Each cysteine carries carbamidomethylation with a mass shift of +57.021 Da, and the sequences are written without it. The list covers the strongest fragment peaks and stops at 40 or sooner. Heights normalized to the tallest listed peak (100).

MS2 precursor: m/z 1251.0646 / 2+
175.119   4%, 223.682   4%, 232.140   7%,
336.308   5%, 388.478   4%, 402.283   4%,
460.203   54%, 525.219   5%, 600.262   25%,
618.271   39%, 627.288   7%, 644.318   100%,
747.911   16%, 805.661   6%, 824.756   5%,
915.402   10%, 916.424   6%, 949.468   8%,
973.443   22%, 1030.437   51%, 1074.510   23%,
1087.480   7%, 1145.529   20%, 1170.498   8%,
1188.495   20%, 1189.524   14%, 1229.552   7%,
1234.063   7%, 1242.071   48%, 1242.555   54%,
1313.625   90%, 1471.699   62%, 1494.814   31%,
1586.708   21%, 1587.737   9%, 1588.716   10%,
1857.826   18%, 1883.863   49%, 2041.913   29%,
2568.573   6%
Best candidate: KSEDGTPAEDGTPAATGGSQPPSMGR (90%)
Molecular formula: C100H161N31O42S
Theoretical neutral mass: 2500.1136 Da
Error: +0.4 ppm
Backbone bonds with an ion: 12 of 25
Taxon: Homo sapiens
Residues the ladder does not order: K1-D4, G5-T6, P7-E9, G11-T12, P13-A14, G18-Q20, P21-M24
Matched peaks: 175.119 y1, 232.140 y2, 460.203 b4, 600.262 b6-18, 618.271 b6, 627.288 y6-17, 644.318 y6, 915.402 b9, 916.424 y9, 973.443 y10, 1030.437 b10, 1074.510 y11, 1145.529 y12, 1170.498 b12-18, 1188.495 b12, 1242.071 prec-18(2+), 1242.555 prec-17(2+), 1313.625 y14, 1471.699 y16, 1586.708 y17, 1857.826 b20, 1883.863 y20, 2041.913 y22

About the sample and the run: The specimen is from Homo sapiens. Recorded for this sample: method: label-free. Proteins were cut into peptides with trypsin. Fragmentation type: HCD.